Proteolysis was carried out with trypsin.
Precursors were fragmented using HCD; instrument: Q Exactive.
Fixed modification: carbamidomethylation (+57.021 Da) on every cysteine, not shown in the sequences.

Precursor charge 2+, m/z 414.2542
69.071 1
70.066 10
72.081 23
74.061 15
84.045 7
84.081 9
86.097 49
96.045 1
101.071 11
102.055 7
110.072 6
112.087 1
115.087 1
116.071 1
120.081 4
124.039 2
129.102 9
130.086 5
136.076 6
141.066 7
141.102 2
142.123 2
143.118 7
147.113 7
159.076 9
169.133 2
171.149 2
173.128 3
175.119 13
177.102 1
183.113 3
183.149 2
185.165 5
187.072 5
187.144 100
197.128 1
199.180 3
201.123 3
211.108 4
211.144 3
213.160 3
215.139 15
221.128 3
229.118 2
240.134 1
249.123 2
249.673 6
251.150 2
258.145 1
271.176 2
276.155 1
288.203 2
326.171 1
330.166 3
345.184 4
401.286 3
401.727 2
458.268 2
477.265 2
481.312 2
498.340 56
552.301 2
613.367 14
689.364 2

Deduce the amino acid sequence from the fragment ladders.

The precursor at m/z 414.2542, charge 2+, has a neutral mass of 826.494 Da.

Series: y; read from: C-terminus; start: water plus a proton (19.018):
y1 175.119: +156.101 = R
y2 288.203: +113.084 = L/I
y3 401.286: +113.083 = L/I
y4 498.340: +97.054 = P
y5 613.367: +115.027 = D
Interval from the last y ion to the full peptide (MH+): 214.13 = a gap consistent with L/I + T

We read the b series from the N-terminus, starting from a proton (1.007):
b2 215.139: +214.132 = a gap consistent with L/I + T
b3 330.166: +115.027 = D

From these steps alone: [214.132]DPLLR. L = Leu or Ile.

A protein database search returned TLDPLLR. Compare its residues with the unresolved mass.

TL weighs 214.132, for the gap of 214.132.
Its calculated mass is 826.491 Da, and the precursor gives 826.494.

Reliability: confident, 99%
Ion assignments:
m/z 70.066: P immonium
m/z 74.061: a1
m/z 86.097: L/I immonium
m/z 112.087: R-17 immonium
m/z 175.119: y1
m/z 183.149: internal-PL-28
m/z 187.144: a2
m/z 197.128: b2-18
m/z 201.123: internal-LD-28
m/z 211.144: internal-PL
m/z 215.139: b2
m/z 229.118: internal-LD
m/z 249.673: y4^2
m/z 271.176: y2-17
m/z 288.203: y2
m/z 326.171: internal-LDP
m/z 330.166: b3
m/z 401.286: y3
m/z 481.312: y4-17
m/z 498.340: y4
m/z 613.367: y5